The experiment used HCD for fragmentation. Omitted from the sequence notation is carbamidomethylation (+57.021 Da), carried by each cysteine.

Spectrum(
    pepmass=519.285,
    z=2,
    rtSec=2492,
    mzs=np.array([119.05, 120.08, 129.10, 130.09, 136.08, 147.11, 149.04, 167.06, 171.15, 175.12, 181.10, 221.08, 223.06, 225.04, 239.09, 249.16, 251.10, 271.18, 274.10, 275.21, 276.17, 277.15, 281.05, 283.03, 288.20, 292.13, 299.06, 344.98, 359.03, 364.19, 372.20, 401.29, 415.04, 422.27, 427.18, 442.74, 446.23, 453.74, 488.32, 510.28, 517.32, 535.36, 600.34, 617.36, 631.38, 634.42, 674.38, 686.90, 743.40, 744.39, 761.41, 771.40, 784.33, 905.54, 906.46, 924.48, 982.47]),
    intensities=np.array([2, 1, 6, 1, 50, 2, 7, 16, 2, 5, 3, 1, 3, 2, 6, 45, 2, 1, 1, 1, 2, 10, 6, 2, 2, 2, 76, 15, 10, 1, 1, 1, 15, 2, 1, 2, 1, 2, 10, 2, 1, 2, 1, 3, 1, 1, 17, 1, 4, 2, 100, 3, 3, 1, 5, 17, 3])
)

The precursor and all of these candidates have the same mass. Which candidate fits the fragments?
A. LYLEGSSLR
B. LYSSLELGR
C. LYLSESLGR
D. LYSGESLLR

D
b and y ions matched: 5 for A, 6 for B, 4 for C and 10 for D.

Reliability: almost certain
Marked peaks: imm(Y) (136.08); y1 (175.12); a2 (249.16); internal YS (251.10); y2-NH3 (271.18); internal SGE (274.10); b2 (277.15); y2 (288.20); b3 (364.19); y7-H2O(2+) (372.20); y3 (401.29); y8-H2O(2+) (453.74); y4 (488.32); parent-H2O(2+) (510.28); y5-NH3 (600.34); y5 (617.36); y6 (674.38); y7-H2O (743.40); y7-NH3 (744.39); y7 (761.41); y8-H2O (906.46); y8 (924.48)